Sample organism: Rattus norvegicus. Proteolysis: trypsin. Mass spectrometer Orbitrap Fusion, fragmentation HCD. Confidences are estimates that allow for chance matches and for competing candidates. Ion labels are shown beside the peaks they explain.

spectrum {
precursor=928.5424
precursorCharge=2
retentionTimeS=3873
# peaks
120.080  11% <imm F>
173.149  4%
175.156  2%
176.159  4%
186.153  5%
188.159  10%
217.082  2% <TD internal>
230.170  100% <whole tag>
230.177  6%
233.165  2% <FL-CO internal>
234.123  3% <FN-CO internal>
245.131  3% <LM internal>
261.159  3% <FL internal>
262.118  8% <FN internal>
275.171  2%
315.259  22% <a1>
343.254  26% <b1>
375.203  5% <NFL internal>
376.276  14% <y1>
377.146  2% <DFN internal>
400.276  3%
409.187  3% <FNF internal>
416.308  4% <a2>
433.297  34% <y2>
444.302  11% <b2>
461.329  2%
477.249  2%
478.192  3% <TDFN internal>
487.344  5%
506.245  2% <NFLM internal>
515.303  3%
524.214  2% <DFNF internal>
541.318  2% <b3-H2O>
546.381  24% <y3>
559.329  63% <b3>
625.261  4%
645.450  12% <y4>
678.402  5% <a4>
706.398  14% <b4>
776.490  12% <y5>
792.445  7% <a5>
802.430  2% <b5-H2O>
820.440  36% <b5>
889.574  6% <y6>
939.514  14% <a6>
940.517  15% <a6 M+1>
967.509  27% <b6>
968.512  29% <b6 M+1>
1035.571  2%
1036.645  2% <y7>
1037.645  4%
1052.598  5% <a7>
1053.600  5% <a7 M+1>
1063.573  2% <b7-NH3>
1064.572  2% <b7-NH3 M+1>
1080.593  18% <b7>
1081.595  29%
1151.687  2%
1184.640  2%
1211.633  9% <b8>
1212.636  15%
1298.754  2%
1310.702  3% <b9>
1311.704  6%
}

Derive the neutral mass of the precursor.
Evaluating 2 × (m/z − 1.00728) gives 1855.070 Da.

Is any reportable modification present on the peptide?
Yes, as follows: a TMT 6/10/11-plex tag on the N-terminus and a TMT 6/10/11-plex tag on K12.

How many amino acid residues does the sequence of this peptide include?
12 residues in total.

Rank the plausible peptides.
[TMT6plex]-LTDFNFLMVLGK[TMT6plex] (confidence 99%)

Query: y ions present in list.
y1, y2, y3, y4, y5, y6 and y7.

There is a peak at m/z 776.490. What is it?
The ion y5 accounts for m/z 776.490: the last 5 residues (MVLGK), charge 1+.

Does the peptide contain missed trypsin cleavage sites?
Missed sites: 0.